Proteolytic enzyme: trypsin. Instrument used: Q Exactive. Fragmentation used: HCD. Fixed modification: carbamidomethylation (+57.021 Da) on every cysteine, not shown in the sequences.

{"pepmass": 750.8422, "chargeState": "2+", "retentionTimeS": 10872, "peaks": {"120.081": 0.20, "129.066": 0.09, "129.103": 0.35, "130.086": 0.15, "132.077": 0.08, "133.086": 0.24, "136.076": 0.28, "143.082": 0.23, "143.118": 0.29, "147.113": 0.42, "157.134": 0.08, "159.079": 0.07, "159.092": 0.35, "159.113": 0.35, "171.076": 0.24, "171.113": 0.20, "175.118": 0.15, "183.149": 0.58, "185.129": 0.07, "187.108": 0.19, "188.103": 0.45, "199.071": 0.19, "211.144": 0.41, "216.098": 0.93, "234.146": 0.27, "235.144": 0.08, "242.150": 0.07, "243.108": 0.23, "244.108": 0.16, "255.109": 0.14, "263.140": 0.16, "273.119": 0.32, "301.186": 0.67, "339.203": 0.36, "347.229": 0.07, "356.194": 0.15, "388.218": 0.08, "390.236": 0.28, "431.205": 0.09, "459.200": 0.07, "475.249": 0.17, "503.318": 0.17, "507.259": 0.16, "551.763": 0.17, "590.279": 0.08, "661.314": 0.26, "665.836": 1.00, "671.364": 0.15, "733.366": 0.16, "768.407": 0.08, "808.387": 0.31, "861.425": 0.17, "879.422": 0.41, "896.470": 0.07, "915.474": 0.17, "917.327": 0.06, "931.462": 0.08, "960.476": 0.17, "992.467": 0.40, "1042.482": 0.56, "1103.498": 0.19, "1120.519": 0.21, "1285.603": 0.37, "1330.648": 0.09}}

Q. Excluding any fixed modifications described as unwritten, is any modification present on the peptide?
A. No, nothing to report.

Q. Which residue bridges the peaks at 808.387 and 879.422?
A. gap=71.035; residue=alanine (A); residue mass=71.037

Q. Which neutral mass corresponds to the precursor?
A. (m/z − 1.00728) × 2 = 1499.670 Da.

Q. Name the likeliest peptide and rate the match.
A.
1. NTGWYAFADSSPGK: 99%

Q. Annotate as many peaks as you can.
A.
  120.081 F immonium
  129.103 y1-H2O
  130.086 y1-NH3
  136.076 Y immonium
  147.113 y1
  159.092 W immonium
  187.108 y2-NH3
  188.103 a2
  199.071 b2-NH3
  216.098 b2
  244.108 internal-GW
  255.109 b3-H2O
  273.119 b3
  301.186 y3
  388.218 y4
  431.205 y9-H2O(2+)
  459.200 b4
  475.249 y5
  590.279 y6
  661.314 y7
  808.387 y8
  879.422 y9
  1042.482 y10

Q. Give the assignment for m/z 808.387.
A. The peak at m/z 808.387 belongs to y8, i.e. the last 8 residues (FADSSPGK), charge 1+.